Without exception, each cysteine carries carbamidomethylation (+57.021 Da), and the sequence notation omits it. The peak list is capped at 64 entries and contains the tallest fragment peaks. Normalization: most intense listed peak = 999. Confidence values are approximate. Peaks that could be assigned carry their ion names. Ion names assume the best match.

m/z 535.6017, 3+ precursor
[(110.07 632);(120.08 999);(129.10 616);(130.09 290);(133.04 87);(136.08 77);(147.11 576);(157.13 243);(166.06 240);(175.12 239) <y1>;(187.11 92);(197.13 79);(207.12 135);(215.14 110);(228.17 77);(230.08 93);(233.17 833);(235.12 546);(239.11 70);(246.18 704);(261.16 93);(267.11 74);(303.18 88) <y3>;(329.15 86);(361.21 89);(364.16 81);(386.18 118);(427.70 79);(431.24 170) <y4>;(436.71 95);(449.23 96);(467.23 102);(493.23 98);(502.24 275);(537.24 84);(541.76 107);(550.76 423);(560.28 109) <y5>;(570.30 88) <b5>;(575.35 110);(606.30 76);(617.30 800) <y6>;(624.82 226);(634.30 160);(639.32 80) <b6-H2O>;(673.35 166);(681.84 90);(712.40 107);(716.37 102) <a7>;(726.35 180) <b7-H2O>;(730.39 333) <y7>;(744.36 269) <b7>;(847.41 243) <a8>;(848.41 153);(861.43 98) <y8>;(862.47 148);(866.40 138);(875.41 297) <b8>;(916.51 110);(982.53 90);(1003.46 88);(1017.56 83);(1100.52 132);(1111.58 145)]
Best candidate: DRLGQSSMLGEQGAR 0.99
Chemical formula: C63H109N23O24S
Calculated mass: 1603.7737 Da
Matched intensity: 23%

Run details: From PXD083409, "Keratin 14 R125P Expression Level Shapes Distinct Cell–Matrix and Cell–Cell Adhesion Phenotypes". Sample from Homo sapiens. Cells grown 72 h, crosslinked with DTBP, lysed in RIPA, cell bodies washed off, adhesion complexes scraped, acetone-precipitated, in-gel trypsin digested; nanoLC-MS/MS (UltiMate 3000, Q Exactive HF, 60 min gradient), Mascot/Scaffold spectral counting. The digestion used trypsin. The mass spectrometer used for acquisition was Q Exactive HF.